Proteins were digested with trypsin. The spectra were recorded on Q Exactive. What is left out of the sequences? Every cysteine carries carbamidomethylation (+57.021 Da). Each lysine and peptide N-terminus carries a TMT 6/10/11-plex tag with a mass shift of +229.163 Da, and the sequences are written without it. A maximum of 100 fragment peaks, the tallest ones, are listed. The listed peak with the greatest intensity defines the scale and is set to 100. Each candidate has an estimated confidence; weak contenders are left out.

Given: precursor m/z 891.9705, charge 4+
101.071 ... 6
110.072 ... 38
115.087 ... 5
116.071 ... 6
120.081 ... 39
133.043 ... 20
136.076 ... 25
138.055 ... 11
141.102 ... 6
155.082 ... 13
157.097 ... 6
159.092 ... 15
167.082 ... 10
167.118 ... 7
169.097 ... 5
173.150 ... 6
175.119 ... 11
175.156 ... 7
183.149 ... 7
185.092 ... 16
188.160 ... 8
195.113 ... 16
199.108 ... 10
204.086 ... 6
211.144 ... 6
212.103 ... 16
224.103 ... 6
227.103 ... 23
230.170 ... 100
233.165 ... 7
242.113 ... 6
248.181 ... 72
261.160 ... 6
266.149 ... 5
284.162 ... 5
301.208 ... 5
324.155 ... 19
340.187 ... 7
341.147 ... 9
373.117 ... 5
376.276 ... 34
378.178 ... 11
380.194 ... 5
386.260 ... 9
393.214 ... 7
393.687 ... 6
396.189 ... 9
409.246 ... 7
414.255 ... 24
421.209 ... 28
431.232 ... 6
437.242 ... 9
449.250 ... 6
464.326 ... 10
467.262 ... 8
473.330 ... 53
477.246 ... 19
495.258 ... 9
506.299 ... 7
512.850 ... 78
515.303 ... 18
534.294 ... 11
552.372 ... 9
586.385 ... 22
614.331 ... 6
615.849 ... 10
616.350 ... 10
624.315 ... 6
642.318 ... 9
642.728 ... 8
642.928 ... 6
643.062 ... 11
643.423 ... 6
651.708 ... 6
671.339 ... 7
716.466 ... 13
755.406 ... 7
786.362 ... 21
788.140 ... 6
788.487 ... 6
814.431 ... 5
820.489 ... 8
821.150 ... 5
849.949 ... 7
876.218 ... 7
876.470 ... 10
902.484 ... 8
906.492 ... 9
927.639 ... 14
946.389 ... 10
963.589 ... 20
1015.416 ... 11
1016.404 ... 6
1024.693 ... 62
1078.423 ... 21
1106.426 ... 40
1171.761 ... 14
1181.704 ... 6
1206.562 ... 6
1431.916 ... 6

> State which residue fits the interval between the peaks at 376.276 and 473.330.
Difference 97.054, in line with proline (P) (residue mass 97.053).

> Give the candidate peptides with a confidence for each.
PSPCDCCPPPELPGGPSVFIFPPKPK, 99%

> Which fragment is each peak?
230.17 (intact tag) | 512.85 (y5^2) | 1024.69 (y5) | 473.33 (y2) | 1106.43 (b7) | 120.08 (F immonium) | 376.28 (y1) | 421.21 (internal-PPPE) | 414.26 (b2) | 586.39 (y6^2) | 786.36 (b5) | 133.04 (C(cam) immonium) | 963.59 (y14^2) | 324.16 (internal-PPE) | 212.10 (internal-PGG) | 1171.76 (y6) | 927.64 (y4) | 716.47 (y8^2) | 534.29 (internal-PPPEL) | 643.06 (y14^3 isotope) | 464.33 (y4^2) | 946.39 (b6) | 396.19 (internal-PGGPS) | 552.37 (internal-PPK) | 495.26 (internal-PGGPSV) | 386.26 (a2) | 437.24 (internal-PPEL) | 642.73 (y14^3) | 820.49 (y19^3) | 340.19 (internal-PEL) | 671.34 (b4) | 1431.92 (y8) | 1181.70 (y18^2) | 224.10 (internal-GPS-H2O) | 788.14 (y18^3) | 242.11 (internal-GPS) | 642.93 (y7^2) | 431.23 (internal-PSVF) | 266.15 (internal-PSV-H2O) | 373.12 (internal-PCD) | 284.16 (internal-PSV)

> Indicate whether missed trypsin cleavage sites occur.
None present.

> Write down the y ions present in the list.
y1, y2, y4, y5, y6, y7, y8, y14, y18 and y19.